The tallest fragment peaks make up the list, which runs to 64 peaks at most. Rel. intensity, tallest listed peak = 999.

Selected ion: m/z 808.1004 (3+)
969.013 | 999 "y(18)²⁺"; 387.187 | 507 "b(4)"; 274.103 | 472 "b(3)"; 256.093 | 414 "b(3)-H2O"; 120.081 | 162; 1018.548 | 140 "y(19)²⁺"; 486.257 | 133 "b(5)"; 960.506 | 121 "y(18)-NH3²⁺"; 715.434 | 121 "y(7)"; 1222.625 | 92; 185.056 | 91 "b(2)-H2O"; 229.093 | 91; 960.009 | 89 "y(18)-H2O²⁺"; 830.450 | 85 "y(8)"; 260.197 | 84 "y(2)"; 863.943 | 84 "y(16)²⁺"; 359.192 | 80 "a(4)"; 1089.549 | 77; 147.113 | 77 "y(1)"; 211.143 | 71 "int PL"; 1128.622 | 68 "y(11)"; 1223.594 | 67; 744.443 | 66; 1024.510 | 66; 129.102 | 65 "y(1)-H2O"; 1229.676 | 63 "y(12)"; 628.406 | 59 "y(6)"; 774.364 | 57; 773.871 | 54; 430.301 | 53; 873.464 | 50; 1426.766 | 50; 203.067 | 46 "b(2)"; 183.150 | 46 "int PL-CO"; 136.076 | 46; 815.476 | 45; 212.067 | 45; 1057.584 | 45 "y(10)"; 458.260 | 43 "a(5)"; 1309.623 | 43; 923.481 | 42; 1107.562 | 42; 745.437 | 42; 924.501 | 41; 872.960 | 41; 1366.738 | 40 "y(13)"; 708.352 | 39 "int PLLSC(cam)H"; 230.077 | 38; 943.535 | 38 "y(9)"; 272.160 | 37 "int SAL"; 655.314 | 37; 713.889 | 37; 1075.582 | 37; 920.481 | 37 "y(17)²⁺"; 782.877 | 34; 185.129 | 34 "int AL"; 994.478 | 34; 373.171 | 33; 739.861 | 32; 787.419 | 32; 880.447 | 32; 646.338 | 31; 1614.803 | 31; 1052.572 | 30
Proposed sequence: DSALVPLLSC(cam)HTANIDSPASILK [probable]
PTMs: carbamidomethylation on C10 | Precursor mass error: +9.1 ppm | Share of listed intensity explained: 71% | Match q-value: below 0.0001 | Protein's organism: Mus musculus | Measured neutral mass: 2421.279 Da | Order taken from the database: D1-S2, L8-C10, P18-I21

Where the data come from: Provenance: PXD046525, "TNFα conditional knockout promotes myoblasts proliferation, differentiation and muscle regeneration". Taxon: Mus musculus. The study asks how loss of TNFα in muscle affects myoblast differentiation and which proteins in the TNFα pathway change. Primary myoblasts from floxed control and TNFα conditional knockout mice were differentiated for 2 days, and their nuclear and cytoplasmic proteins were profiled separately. Cleaved with trypsin. Peptides were fragmented with HCD and the spectra were recorded on Orbitrap Exploris 480.